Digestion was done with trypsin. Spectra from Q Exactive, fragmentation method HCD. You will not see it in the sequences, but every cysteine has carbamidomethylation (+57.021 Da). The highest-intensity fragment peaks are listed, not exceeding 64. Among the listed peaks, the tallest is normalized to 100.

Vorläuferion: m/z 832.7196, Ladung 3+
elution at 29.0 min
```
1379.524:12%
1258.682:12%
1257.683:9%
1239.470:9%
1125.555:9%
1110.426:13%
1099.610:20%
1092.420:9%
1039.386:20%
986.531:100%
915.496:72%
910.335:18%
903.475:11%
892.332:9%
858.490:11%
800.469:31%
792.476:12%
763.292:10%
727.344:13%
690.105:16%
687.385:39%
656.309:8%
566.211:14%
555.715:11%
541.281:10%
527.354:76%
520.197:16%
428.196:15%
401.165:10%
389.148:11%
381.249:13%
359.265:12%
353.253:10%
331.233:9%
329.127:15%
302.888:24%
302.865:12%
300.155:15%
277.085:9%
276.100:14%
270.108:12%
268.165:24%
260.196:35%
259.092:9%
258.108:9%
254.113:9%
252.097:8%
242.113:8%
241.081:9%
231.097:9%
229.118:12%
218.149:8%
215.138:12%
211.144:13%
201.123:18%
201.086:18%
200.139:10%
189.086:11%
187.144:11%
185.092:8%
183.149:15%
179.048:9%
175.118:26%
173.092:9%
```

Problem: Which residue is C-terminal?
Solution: The residue is lysine (K).

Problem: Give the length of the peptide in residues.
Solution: The peptide is 23 residues long.

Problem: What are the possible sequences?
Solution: TSTEM[Oxidation]SQEEAEGTLADLCPAVLK
Reliability: 99%

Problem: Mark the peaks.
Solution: 260.196 y2, 359.265 y3, 527.354 y5, 687.385 y6, 800.469 y7, 915.496 y8, 986.531 y9, 1099.610 y10, 1257.683 y12, 189.086 b2, 566.211 b5, 910.335 b8, 1039.386 b9, 1110.426 b10, 1239.470 b11, 401.165 b4-H2O, 763.292 b7-H2O, 892.332 b8-H2O, 1092.420 b10-H2O, 1379.524 b13-H2O, 173.092 internal-EA-CO, 187.144 internal-TL-CO, 201.086 internal-EA, 201.123 internal-DL-CO, 215.138 internal-TL, 229.118 internal-DL, 231.097 internal-TE, 241.081 internal-EE-H2O, 258.108 internal-QE, 259.092 internal-EE, 268.165 internal-PAV, 277.085 internal-EM[Oxidation], 300.155 internal-LAD, 329.127 internal-CPA, 381.249 internal-PAVL, 389.148 internal-DLC, 428.196 internal-CPAV, 1258.682 y12 M+1

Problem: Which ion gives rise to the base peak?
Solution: At m/z 986.531 the ion is y9, which denotes the last 9 residues (ADLCPAVLK), charge 1+.

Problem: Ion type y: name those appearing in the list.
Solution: y2, y3, y5, y6, y7, y8, y9, y10 and y12.

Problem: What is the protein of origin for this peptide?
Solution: Titin (Ttn, A2ASS6), residues 4233 to 4255.